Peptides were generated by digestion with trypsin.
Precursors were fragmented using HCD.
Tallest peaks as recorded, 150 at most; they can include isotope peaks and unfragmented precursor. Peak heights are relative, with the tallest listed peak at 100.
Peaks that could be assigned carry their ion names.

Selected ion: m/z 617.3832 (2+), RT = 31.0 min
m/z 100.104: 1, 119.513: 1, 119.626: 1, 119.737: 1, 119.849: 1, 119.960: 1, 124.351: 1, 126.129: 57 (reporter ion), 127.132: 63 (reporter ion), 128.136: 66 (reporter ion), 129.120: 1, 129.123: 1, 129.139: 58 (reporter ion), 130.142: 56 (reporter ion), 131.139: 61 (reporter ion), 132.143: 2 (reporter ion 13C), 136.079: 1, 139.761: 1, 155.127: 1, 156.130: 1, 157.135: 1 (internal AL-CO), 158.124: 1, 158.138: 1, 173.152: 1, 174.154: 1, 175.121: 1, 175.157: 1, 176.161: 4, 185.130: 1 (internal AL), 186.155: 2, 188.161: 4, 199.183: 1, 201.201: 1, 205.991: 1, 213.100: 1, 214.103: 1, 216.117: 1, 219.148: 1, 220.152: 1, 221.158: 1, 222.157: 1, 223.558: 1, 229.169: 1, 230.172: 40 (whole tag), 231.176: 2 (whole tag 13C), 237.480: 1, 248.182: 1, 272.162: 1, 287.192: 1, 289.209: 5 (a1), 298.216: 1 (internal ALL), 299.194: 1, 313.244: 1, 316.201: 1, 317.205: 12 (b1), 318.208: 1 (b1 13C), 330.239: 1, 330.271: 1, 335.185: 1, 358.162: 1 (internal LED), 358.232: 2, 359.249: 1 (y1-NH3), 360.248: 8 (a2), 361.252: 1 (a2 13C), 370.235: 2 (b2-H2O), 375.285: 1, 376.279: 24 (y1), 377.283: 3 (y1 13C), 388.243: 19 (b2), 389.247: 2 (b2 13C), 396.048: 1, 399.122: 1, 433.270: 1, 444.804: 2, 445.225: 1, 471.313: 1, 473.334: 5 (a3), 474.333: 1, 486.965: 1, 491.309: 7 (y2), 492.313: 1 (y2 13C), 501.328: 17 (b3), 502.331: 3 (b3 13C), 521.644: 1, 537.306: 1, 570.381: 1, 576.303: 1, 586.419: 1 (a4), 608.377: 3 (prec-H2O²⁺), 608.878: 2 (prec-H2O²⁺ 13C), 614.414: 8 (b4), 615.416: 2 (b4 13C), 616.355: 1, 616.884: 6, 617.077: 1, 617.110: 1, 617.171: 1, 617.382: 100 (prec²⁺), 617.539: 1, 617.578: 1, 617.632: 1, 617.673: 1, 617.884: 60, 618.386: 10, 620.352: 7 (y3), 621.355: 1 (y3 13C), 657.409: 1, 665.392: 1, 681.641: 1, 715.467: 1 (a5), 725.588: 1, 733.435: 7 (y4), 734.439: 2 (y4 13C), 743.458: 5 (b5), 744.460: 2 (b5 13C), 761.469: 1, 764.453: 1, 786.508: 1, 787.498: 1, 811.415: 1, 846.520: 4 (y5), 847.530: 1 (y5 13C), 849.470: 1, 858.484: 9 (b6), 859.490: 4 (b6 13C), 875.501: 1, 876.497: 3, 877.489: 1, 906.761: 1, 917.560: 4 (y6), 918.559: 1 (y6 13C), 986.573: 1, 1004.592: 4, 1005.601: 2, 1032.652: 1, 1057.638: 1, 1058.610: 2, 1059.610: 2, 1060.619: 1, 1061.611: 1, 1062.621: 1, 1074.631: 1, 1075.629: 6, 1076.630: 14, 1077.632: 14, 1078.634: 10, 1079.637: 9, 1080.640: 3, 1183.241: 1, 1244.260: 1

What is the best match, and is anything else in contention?
[TMT6plex]-SALLEDK[TMT6plex] (0.99)

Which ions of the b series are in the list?
b1, b2, b3, b4, b5 and b6.